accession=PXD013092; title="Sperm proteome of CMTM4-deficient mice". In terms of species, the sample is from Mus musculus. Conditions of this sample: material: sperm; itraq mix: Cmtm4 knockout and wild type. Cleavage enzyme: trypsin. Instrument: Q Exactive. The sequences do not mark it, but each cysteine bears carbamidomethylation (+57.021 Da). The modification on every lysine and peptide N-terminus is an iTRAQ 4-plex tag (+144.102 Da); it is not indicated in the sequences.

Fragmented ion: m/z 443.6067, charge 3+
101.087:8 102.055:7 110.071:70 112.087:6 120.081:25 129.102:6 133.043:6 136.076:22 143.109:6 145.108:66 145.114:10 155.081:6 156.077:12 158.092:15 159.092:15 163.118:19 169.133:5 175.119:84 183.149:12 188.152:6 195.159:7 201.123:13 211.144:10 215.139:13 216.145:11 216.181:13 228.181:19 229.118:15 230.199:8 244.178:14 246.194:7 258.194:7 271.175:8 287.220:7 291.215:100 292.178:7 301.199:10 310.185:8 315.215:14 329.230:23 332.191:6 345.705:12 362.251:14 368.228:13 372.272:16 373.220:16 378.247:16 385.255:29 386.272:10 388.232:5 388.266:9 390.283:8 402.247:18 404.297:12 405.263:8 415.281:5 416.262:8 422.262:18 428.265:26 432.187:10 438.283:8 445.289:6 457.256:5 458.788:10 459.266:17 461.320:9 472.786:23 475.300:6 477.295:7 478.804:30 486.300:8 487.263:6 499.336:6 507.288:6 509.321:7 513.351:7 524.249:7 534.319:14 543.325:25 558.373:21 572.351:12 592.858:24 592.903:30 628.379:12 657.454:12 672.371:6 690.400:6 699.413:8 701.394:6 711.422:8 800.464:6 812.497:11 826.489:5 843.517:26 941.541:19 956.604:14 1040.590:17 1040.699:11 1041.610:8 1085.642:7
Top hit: VELGEKPLR
ID confidence: strong, 90%
Alternatives: none in contention
Calculated monoisotopic mass: 1327.8067 Da
Mass error: -6.3 ppm
Source protein: Extended synaptotagmin-1 (Esyt1, Q3U7R1)
Species: Mus musculus
Observed mass: 1327.798 Da
Order not fixed by the main ion series: none
Ions assigned: 175.12: y1, 145.11: cleaved tag, 478.80: y7^2, 385.26: y3, 843.52: y6, 543.33: b4, 329.23: y4^2, 472.79: b6^2, 422.26: y6^2, 459.27: int. GEK, 373.22: b2, 158.09: y1-17, 244.18: b1, 534.32: y8-18^2, 956.60: y7, 368.23: y3-17, 216.18: a1, 657.45: y4, 572.35: int. LGEK, 271.18: y2-17, 486.30: b3, 1041.61: b7, 102.06: immonium E, 1085.64: y8, 672.37: b5, 112.09: immonium R-17, 826.49: y6-17